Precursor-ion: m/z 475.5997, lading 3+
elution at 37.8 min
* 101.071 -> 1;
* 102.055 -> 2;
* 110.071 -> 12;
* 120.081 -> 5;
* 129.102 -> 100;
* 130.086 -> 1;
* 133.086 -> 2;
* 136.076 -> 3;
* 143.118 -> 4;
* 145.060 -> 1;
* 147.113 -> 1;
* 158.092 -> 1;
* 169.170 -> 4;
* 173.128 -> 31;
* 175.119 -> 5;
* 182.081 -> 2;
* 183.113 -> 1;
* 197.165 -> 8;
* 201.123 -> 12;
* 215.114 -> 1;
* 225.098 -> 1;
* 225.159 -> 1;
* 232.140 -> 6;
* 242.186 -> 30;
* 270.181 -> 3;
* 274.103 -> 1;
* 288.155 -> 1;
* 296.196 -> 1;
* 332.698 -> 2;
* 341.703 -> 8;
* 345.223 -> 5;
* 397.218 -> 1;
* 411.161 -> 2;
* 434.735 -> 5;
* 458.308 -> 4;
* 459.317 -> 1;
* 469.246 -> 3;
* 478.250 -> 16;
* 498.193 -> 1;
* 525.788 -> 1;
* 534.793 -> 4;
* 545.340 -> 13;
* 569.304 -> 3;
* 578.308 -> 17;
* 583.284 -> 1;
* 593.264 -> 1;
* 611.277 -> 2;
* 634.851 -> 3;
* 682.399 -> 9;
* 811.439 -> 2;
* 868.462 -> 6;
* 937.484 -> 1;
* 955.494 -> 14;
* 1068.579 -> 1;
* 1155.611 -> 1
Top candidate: (cam)-VISLSGEHSIIGR (confidence 0.85); none of these (confidence 0.15)
Mods: carbamidomethylation on the N-terminus
Precursor error: -0.7 ppm
Bonds covered: 12 of 12
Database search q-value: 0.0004
Measured neutral mass: 1423.777 Da
Residues whose order the peaks leave open: none
Peak annotations: 129.102 a1 | 173.128 internal-IS-28 | 242.186 a2 | 578.308 y11^2 | 478.250 y9^2 | 955.494 y9 | 545.340 y5 | 110.071 H immonium | 201.123 internal-IS | 682.399 y6 | 341.703 y6^2 | 232.140 y2 | 868.462 y8 | 345.223 y3 | 434.735 y8^2 | 175.119 y1 | 534.793 y10^2 | 458.308 y4 | 469.246 y9-18^2 | 569.304 y11-18^2 | 270.181 b2 | 634.851 y12^2 | 332.698 y6-18^2 | 102.055 E immonium | 811.439 y7 | 411.161 internal-SGEH | 288.155 internal-SLS | 937.484 y9-18 | 274.103 internal-SGE | 215.114 y2-17 | 158.092 y1-17 | 225.098 internal-HS | 1068.579 y10 | 525.788 y10-18^2 | 145.060 internal-SG | 183.113 internal-IS-18 | 1155.611 y11 | 397.218 y7-18^2

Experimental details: Conditions of this sample: material: lung. The digesting enzyme was trypsin. Fragmentation method: HCD.